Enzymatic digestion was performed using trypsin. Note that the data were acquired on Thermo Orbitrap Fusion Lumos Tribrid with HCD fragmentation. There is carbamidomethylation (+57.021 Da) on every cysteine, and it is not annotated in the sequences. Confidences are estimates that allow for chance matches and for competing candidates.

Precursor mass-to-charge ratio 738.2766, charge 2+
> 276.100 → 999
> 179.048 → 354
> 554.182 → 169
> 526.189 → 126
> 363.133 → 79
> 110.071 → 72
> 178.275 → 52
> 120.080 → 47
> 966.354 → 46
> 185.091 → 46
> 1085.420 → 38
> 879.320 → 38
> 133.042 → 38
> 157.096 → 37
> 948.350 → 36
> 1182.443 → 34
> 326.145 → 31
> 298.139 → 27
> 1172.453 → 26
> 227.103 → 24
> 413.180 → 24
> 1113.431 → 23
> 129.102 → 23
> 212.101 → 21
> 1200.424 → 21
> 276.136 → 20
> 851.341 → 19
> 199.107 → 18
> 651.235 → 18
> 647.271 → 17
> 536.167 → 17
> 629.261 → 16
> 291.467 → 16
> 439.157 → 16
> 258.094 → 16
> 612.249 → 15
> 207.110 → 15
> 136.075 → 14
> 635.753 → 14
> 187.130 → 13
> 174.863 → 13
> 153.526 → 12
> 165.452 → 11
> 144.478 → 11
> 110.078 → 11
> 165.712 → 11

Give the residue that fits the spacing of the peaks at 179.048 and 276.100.
The spacing comes out at 97.052. That corresponds to proline (P), residue mass 97.053.

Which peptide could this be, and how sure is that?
{"DEGDHPNNSFSPC": 0.95}

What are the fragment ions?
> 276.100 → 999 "y2"
> 179.048 → 354 "y1"
> 554.182 → 169 "b5"
> 526.189 → 126 "a5"
> 363.133 → 79 "y3"
> 110.071 → 72 "imm. H"
> 178.275 → 52 "?"
> 120.080 → 47 "imm. F"
> 966.354 → 46 "b9"
> 185.091 → 46 "internal-SP"
> 1085.420 → 38 "?"
> 879.320 → 38 "b8"
> 133.042 → 38 "imm. C(cam)"
> 157.096 → 37 "internal-SP-CO"
> 948.350 → 36 "b9-H2O"
> 1182.443 → 34 "b11-H2O"
> 326.145 → 31 "internal-PNN"
> 298.139 → 27 "?"
> 1172.453 → 26 "?"
> 227.103 → 24 "?"
> 413.180 → 24 "internal-PNNS"
> 1113.431 → 23 "?"
> 129.102 → 23 "?"
> 212.101 → 21 "internal-PN"
> 1200.424 → 21 "?"
> 276.136 → 20 "?"
> 851.341 → 19 "?"
> 199.107 → 18 "?"
> 651.235 → 18 "b6"
> 647.271 → 17 "?"
> 536.167 → 17 "b5-H2O"
> 629.261 → 16 "?"
> 291.467 → 16 "?"
> 439.157 → 16 "internal-EGDH"
> 258.094 → 16 "?"
> 612.249 → 15 "?"
> 207.110 → 15 "?"
> 136.075 → 14 "?"
> 635.753 → 14 "?"
> 187.130 → 13 "?"
> 174.863 → 13 "?"
> 153.526 → 12 "?"
> 165.452 → 11 "?"
> 144.478 → 11 "?"
> 110.078 → 11 "?"
> 165.712 → 11 "?"

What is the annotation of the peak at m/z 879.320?
The signal at m/z 879.320 corresponds to b8, namely the first 8 residues (DEGDHPNN), charge 1+.